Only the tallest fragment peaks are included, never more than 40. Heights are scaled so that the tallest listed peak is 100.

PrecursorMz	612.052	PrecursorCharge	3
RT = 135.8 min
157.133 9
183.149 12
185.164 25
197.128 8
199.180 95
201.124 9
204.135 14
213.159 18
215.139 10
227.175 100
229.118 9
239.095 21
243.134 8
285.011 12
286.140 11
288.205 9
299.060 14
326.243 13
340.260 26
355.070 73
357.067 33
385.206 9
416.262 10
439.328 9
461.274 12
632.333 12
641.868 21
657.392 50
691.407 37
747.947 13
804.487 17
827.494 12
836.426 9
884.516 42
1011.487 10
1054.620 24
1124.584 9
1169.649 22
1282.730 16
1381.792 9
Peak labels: 185.164 -> int(IV-CO), 197.128 -> int(PV), 199.180 -> a2+, 201.124 -> int(LD-CO), 204.135 -> y2+, 213.159 -> int(IV), 227.175 -> b2+, 229.118 -> int(LD), 286.140 -> int(LDG), 326.243 -> int(LIV), 340.260 -> b3+, 385.206 -> int(VLDG), 439.328 -> int(LLIV), 461.274 -> y4+, 641.868 -> y13++, 657.392 -> y6+, 691.407 -> y14++, 747.947 -> y15++, 804.487 -> y16++, 827.494 -> y8+, 884.516 -> y9+, 1054.620 -> y11+, 1169.649 -> y12+, 1282.730 -> y13+, 1381.792 -> y14+
Match: ILLIVLDGLGGLPVKEGK (confident)
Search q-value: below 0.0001; Observed mass: 1833.134 Da; Stretches of unproven order: G8-L9, G11-L12, P13-V14, K15-E16, G17-K18

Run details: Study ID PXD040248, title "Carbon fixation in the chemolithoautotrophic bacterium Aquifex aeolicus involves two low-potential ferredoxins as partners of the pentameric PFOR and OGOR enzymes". The sample originates from Aquifex aeolicus. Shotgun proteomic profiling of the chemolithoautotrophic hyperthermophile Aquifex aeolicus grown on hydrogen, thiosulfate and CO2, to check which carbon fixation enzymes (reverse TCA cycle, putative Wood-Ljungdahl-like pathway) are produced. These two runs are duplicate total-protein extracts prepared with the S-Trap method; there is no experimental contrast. Experimental condition: strain: VF5; material: cells; medium: SME mineral medium with H2/CO2 and thiosulfate; time: late exponential phase; extract: soluble fraction. Peptides were produced with trypsin as the protease. Instrument: Q Exactive (fragmentation by HCD).